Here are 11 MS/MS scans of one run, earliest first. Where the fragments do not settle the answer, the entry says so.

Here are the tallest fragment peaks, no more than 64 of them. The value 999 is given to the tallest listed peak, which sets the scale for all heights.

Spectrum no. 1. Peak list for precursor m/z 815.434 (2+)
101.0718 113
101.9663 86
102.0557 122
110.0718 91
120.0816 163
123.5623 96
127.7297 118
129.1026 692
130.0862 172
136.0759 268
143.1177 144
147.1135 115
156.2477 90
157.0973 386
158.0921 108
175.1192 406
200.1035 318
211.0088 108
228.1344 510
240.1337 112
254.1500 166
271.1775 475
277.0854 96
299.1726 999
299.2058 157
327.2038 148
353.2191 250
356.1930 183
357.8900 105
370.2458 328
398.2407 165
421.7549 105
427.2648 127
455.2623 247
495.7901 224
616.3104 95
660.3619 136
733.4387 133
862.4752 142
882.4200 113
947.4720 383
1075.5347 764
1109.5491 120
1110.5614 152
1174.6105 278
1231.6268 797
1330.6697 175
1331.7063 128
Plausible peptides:
#1 VGAAVGVGAGTEERVEK isolated at M+1 [99%]
Ion assignments: 102.06 = imm E, 129.10 = a2, 130.09 = y1-NH3, 147.11 = y1, 157.10 = b2, 200.10 = internal GAA, 228.13 = b3, 271.18 = a4, 299.17 = b4, 327.20 = internal AVGV, 370.25 = a5, 398.24 = b5, 427.26 = a6, 455.26 = b6, 616.31 = y12 2+, 660.36 = y5, 947.47 = y8, 1075.53 = y10, 1174.61 = y11, 1231.63 = y12, 1330.67 = y13

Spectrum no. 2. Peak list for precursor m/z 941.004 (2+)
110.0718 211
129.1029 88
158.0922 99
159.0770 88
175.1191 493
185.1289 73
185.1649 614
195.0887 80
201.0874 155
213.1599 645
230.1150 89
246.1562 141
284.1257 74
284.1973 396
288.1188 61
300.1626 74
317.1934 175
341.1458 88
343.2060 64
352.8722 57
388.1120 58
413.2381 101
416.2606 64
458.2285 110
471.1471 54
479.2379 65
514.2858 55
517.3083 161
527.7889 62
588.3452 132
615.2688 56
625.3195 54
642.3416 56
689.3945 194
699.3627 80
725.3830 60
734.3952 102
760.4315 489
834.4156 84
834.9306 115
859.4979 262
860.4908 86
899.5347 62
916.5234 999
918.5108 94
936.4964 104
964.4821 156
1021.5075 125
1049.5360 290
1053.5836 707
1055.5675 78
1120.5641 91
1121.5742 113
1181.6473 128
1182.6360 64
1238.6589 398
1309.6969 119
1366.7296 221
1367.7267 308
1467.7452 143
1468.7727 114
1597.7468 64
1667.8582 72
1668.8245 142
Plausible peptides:
#1 VIAETGAGQHGVATATVAAR isolated at M+1 [99%]
Ion assignments: 110.07 = imm H, 158.09 = y1-NH3, 159.08 = internal TG, 175.12 = y1, 185.13 = internal IA, 185.16 = a2, 195.09 = internal HG, 201.09 = internal AE, 213.16 = b2, 230.12 = internal TGA, 246.16 = y2, 284.20 = b3, 288.12 = internal ETG, 300.16 = y3-NH3, 317.19 = y3, 413.24 = b4, 416.26 = y4, 514.29 = b5, 517.31 = y5, 588.35 = y6, 642.34 = b7, 689.39 = y7, 699.36 = b8, 725.38 = y16-H2O 2+, 734.40 = y16 2+, 760.43 = y8, 834.42 = y18 2+, 859.50 = y9, 916.52 = y10, 936.50 = a10, 964.48 = b10, 1021.51 = b11, 1053.58 = y11, 1120.56 = b12, 1121.57 = b12 isotope, 1181.65 = y12, 1238.66 = y13, 1309.70 = y14, 1366.73 = y15, 1367.73 = y15 isotope, 1467.75 = y16, 1667.86 = y18

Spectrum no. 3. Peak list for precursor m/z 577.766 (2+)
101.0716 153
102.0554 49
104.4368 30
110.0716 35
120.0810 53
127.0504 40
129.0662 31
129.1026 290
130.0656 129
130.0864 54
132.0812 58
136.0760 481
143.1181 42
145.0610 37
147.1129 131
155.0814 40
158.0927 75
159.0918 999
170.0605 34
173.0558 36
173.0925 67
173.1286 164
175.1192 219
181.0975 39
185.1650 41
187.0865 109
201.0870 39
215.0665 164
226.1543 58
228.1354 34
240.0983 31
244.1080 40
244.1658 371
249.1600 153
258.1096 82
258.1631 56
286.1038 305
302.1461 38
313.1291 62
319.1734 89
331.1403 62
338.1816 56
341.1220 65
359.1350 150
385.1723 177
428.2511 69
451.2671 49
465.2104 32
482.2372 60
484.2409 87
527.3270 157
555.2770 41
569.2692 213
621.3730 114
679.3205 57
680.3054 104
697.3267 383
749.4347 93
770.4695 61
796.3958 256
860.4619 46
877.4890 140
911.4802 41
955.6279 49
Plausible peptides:
#1 N[Deamidated]GWVQSYGSR [98%]
Ion assignments: 101.07 = imm Q, 136.08 = imm Y, 145.06 = a2, 158.09 = y1-NH3, 159.09 = imm W, 173.06 = b2, 175.12 = y1, 228.14 = internal VQ, 244.11 = internal GW, 302.15 = y3-NH3, 319.17 = y3, 331.14 = a3, 341.12 = b3-H2O, 359.14 = b3, 465.21 = y4-NH3, 482.24 = y4, 569.27 = y5, 679.32 = y6-H2O, 680.31 = y6-NH3, 697.33 = y6, 796.40 = y7

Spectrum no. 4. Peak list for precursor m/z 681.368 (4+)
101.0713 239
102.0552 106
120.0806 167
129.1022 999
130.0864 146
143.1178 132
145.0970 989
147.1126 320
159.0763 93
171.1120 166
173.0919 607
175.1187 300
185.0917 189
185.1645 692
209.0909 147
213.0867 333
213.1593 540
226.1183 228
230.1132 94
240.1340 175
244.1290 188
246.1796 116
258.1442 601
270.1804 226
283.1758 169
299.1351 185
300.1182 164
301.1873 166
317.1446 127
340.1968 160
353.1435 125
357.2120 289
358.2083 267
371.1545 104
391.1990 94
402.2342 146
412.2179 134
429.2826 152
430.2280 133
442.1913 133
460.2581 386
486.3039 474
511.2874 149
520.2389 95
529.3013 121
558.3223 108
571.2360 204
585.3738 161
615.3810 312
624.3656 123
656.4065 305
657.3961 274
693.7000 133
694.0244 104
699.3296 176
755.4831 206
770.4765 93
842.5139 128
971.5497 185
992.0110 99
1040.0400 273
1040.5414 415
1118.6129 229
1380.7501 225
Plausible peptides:
#1 TASGIVIPDSAAEKPDQGEVVAVGPGKK isolated at M+2 [90%]
Ion assignments: 101.07 = imm Q, 102.06 = imm E, 129.10 = y1-H2O, 130.09 = y1-NH3, 145.10 = a2, 147.11 = y1, 173.09 = b2, 230.11 = internal SAA, 240.13 = internal SGI-H2O, 258.14 = internal SGI, 270.18 = internal GIV, 283.18 = internal PGK, 299.14 = b4-H2O, 300.12 = internal PDS, 317.14 = b4, 340.20 = internal GPGK, 357.21 = internal SGIV, 371.15 = internal PDSA, 402.23 = a5, 412.22 = b5-H2O, 429.28 = y4, 430.23 = b5, 442.19 = internal PDSAA, 486.30 = y5, 511.29 = b6-H2O, 529.30 = b6, 571.24 = internal PDSAAE, 585.37 = y6, 624.37 = b7-H2O, 656.41 = y7, 693.70 = y21 3+, 755.48 = y8, 1040.04 = y21 2+, 1040.54 = y21 2+ isotope, 1380.75 = y14

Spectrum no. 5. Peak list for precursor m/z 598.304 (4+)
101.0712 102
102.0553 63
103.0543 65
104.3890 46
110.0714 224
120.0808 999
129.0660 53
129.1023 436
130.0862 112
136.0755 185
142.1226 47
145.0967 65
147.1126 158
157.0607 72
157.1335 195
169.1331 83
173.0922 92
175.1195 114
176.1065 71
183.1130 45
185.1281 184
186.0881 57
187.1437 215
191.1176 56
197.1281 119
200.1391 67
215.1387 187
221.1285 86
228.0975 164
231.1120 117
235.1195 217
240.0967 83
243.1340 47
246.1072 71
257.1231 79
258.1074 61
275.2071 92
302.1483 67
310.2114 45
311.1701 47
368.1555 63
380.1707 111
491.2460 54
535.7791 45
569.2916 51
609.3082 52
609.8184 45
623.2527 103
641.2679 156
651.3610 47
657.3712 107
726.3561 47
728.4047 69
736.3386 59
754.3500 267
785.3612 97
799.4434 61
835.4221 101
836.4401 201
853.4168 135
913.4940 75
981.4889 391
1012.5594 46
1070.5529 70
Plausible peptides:
#1 HPYAGDLVFTAFSGSHQDAIKK isolated at M+1 [90%]
Ion assignments: 101.07 = imm Q, 110.07 = imm H, 120.08 = imm F, 129.10 = y1-H2O, 130.09 = y1-NH3, 136.08 = imm Y, 147.11 = y1, 235.12 = b2, 275.21 = y2, 380.17 = b3-H2O, 535.78 = y10 2+, 609.31 = y11 2+, 623.25 = b6-H2O, 641.27 = b6, 726.36 = a7, 736.34 = b7-H2O, 754.35 = b7, 835.42 = b8-H2O, 853.42 = b8, 1070.55 = y10

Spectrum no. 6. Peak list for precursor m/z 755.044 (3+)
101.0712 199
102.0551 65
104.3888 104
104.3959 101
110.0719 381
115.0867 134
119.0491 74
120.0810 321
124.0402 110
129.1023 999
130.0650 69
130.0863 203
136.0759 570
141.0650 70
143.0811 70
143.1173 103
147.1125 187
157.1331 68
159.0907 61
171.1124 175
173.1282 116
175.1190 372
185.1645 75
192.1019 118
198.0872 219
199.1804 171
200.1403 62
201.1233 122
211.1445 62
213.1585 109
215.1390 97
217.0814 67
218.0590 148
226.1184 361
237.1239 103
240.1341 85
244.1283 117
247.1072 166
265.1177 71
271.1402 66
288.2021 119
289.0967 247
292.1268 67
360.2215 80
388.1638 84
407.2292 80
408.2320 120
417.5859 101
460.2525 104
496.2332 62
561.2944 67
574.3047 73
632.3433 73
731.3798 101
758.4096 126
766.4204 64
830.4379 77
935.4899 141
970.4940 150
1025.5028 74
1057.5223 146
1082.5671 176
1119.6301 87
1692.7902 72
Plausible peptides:
#1 GC[Carbamidomethyl]AVLVAYDKQSPDIAQGVDR isolated at M+1 [90%]
Ion assignments: 101.07 = imm Q, 136.08 = imm Y, 175.12 = y1, 218.06 = b2, 289.10 = b3, 388.16 = b4, 758.41 = y7, 970.49 = y9, 1057.52 = y10

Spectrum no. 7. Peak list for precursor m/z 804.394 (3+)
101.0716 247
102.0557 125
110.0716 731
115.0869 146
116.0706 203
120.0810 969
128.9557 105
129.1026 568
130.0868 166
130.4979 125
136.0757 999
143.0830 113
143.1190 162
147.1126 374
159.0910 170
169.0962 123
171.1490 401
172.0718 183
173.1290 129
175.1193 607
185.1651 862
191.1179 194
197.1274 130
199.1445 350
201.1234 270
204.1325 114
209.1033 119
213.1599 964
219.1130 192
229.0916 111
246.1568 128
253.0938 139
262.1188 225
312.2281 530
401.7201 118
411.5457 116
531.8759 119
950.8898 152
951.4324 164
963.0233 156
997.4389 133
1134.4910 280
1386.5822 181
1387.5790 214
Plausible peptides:
#1 LVVVVGPC[Carbamidomethyl]SIHDHEQAMEYAR isolated at M+1 [90%]
Ion assignments: 101.07 = imm Q, 102.06 = imm E, 110.07 = imm H, 136.08 = imm Y, 171.15 = internal VV-CO, 173.13 = internal SI-CO, 175.12 = y1, 185.17 = a2, 199.14 = internal VV, 201.12 = internal SI, 213.16 = b2, 246.16 = y2, 253.09 = internal HD, 312.23 = b3, 997.44 = y8, 1134.49 = y9, 1386.58 = y11, 1387.58 = y11 isotope

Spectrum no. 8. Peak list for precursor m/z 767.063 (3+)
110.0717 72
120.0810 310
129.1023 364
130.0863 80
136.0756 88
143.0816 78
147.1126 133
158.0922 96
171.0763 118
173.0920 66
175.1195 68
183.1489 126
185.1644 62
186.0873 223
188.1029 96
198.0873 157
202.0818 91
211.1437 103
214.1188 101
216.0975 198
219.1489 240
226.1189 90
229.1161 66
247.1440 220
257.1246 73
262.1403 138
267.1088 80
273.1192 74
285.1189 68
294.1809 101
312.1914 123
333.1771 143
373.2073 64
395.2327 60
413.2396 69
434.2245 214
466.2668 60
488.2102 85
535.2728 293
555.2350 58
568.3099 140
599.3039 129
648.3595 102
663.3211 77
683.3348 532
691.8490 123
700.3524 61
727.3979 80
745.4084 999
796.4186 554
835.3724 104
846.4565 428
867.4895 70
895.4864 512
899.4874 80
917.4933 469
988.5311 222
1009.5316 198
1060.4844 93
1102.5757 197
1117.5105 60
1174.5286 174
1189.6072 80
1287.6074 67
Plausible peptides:
#1 KAD[Dehydrated]GTLDIVNTSNAATPLTTADK [50%]
#2 KADGTLD[Dehydrated]IVNTSNAATPLTTADK [30%]
#3 KADGT[Dehydrated]LDIVNTSNAATPLTTADK [5%]
Too few site-determining ions to place the modification firmly.
Ion assignments under the best match: 129.10 = y1-H2O, 130.09 = y1-NH3, 143.08 = internal AA, 147.11 = y1, 158.09 = internal NA-CO, 173.09 = internal AT, 183.15 = internal PL-CO, 186.09 = internal NA, 188.10 = internal NT-CO, 198.09 = internal NT-H2O, 202.08 = internal SN, 211.14 = internal PL, 214.12 = internal VN, 216.10 = internal NT, 229.12 = internal LD, 257.12 = internal NAA, 262.14 = y2, 273.12 = internal SNA, 294.18 = internal TPL-H2O, 312.19 = internal TPL, 333.18 = y3, 373.21 = y7 2+, 413.24 = internal TPLT, 434.22 = y4, 535.27 = y5, 568.31 = b6, 599.30 = b12 2+, 648.36 = y6, 683.33 = b7, 691.85 = b14 2+, 727.40 = y7-H2O, 745.41 = y7, 796.42 = b8, 846.46 = y8, 867.49 = a9, 895.49 = b9, 899.49 = y9-H2O, 917.49 = y9, 988.53 = y10, 1009.53 = b10, 1102.58 = y11, 1189.61 = y12

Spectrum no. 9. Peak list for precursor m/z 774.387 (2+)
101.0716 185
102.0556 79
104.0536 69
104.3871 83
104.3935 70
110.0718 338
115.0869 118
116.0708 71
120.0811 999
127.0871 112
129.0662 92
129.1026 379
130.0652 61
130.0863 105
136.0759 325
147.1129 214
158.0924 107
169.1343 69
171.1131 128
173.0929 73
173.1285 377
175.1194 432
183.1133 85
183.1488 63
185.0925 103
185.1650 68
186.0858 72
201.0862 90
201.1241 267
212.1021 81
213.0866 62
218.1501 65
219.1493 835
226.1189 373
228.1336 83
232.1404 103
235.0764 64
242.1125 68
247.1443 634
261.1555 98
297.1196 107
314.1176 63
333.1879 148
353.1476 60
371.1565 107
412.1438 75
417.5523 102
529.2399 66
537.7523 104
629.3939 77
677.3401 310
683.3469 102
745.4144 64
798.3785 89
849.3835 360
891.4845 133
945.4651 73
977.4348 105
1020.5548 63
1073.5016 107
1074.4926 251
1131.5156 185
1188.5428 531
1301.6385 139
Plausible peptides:
#1 FVIGGPQGDC[Propionamide]GLTGR [70%]
Ion assignments: 101.07 = imm Q, 120.08 = imm F, 158.09 = y1-NH3, 171.11 = internal IG, 175.12 = y1, 186.09 = internal QG, 212.10 = internal GGP, 219.15 = a2, 226.12 = internal PQ, 228.13 = internal IGG, 232.14 = y2, 247.14 = b2, 333.19 = y3, 529.24 = y10-NH3 2+, 537.75 = y10 2+, 677.34 = y6, 849.38 = y8, 977.43 = y9, 1074.49 = y10, 1131.52 = y11, 1188.54 = y12, 1301.64 = y13

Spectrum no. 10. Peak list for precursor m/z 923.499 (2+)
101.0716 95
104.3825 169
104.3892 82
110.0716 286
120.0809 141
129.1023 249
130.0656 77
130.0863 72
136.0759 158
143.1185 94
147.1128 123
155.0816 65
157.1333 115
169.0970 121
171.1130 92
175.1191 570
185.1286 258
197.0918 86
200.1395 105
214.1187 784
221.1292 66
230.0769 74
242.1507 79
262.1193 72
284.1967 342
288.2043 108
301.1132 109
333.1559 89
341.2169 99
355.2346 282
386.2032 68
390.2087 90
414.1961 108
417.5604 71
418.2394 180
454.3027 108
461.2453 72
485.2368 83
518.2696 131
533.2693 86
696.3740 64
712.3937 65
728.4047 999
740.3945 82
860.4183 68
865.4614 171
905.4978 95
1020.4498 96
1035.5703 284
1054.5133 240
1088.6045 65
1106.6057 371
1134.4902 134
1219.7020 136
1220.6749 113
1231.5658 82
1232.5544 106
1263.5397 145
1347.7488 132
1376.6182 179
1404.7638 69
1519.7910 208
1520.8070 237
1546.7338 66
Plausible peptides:
#1 VNIN[Deamidated]GGAIALGHPLGASGAR [90%]
Ion assignments: 110.07 = imm H, 143.12 = internal LG-CO, 157.13 = internal AI-CO, 171.11 = internal LG, 175.12 = y1, 185.13 = internal AI, 197.09 = b2-NH3, 214.12 = b2, 230.08 = internal N[Deamidated]GG, 242.15 = internal GAI, 301.11 = internal N[Deamidated]GGA, 355.23 = internal IALG, 390.21 = y4, 461.25 = y5, 518.27 = y6, 712.39 = a8, 728.40 = y8, 740.39 = b8, 865.46 = y9, 1035.57 = y11, 1088.60 = y12-H2O, 1106.61 = y12, 1219.70 = y13, 1347.75 = y15, 1404.76 = y16, 1519.79 = y17, 1520.81 = y17 isotope

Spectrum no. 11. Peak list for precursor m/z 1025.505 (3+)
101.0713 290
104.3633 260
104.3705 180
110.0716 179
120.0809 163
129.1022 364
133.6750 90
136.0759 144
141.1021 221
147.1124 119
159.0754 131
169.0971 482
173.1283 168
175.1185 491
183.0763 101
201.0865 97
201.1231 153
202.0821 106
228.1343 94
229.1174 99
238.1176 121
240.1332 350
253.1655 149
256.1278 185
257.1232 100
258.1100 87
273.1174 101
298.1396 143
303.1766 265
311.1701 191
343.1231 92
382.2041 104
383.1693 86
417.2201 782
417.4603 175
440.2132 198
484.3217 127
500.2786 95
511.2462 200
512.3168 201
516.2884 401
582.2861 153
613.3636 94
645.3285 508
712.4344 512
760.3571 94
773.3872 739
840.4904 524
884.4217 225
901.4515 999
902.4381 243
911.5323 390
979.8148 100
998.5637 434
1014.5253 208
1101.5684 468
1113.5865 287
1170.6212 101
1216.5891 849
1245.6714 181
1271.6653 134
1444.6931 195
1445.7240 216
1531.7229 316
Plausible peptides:
#1 IRELTVQASN[Deamidated]GTNSASDIDSIQQEVNQR [90%]
Ion assignments: 101.07 = imm Q, 159.08 = internal AS, 173.13 = internal TV-CO, 175.12 = y1, 201.12 = internal TV, 202.08 = internal NS, 228.13 = internal VQ, 229.12 = internal DI, 253.17 = b2-NH3, 257.12 = internal QQ, 258.11 = internal QE, 273.12 = internal GTN, 303.18 = y2, 382.20 = b3-NH3, 417.22 = y3, 484.32 = a4, 500.28 = internal RELT, 512.32 = b4, 516.29 = y4, 613.36 = b5, 645.33 = y5, 712.43 = b6, 773.39 = y6, 840.49 = b7, 884.42 = y7-NH3, 901.45 = y7, 902.44 = y16 2+, 911.53 = b8, 998.56 = b9, 1014.53 = y8, 1101.57 = y9, 1113.59 = b10, 1170.62 = b11, 1216.59 = y10, 1271.67 = b12, 1444.69 = y12, 1531.72 = y13

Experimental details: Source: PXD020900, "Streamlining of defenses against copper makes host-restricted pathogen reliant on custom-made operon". The sample originates from Bordetella bronchiseptica. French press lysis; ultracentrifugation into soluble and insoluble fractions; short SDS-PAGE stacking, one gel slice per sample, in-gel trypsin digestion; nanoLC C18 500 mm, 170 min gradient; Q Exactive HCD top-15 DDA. Recorded for this sample: material: cells; medium: Stainer-Scholte medium. enzyme=trypsin. Recorded on Q Exactive.